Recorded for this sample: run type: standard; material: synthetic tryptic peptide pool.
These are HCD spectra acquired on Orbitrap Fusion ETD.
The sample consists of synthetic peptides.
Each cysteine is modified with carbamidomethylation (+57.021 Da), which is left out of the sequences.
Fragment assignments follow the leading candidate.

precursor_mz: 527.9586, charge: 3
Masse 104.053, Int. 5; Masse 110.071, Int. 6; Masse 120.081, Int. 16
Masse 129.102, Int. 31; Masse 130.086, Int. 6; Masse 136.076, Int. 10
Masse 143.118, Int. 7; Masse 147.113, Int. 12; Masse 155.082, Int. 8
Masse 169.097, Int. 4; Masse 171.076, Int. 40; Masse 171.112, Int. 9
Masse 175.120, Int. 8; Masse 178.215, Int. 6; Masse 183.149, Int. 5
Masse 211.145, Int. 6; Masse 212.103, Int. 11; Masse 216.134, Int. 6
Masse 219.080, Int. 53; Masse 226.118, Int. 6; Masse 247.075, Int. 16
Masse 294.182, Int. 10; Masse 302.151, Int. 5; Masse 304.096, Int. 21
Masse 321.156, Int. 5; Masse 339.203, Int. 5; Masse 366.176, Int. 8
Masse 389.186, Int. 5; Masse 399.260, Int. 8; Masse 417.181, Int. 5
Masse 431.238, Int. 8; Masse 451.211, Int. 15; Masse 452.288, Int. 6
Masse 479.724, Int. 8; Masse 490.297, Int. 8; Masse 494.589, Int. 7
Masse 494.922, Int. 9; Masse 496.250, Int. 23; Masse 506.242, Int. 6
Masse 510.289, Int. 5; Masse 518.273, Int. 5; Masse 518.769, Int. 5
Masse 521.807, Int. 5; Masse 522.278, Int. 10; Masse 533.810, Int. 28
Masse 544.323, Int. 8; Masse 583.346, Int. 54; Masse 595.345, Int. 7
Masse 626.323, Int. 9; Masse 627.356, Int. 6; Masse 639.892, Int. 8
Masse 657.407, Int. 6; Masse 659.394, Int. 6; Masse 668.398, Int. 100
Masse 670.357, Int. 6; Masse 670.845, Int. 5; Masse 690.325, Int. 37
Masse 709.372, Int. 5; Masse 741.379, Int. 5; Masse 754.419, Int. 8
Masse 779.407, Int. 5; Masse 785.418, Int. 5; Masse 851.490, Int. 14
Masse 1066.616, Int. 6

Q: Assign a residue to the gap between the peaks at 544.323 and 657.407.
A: It works out to 113.084, which fits leucine or isoleucine (L/I) (residue mass 113.084).

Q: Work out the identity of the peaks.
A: 104.05: immonium M, 110.07: immonium H, 120.08: immonium F, 129.10: y1-H2O, 130.09: y1-NH3, 143.12: internal-GI-CO, 147.11: y1, 171.11: internal-GI, 216.13: internal-SK, 219.08: a2, 247.08: b2, 294.18: y2, 302.15: internal-MGI, 304.10: b3, 389.19: a4, 417.18: b4, 431.24: y3, 490.30: y8 2+, 522.28: parent-NH3 3+, 533.81: y9 2+, 544.32: y4, 583.35: y10 2+, 639.89: y11 2+, 657.41: y5, 659.39: y12-H2O 2+, 668.40: y12 2+, 709.37: b13-H2O 2+, 851.49: y7, 1066.62: y9

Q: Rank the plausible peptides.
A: DMGIVSKGHIIHFK (99%)

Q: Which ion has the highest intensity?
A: m/z 668.398 is y12 2+: the last 12 residues (GIVSKGHIIHFK), charge 2+.

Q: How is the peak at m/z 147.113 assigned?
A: Ion: y1. m/z: 147.113. Corresponds to the last residue (K), charge 1+.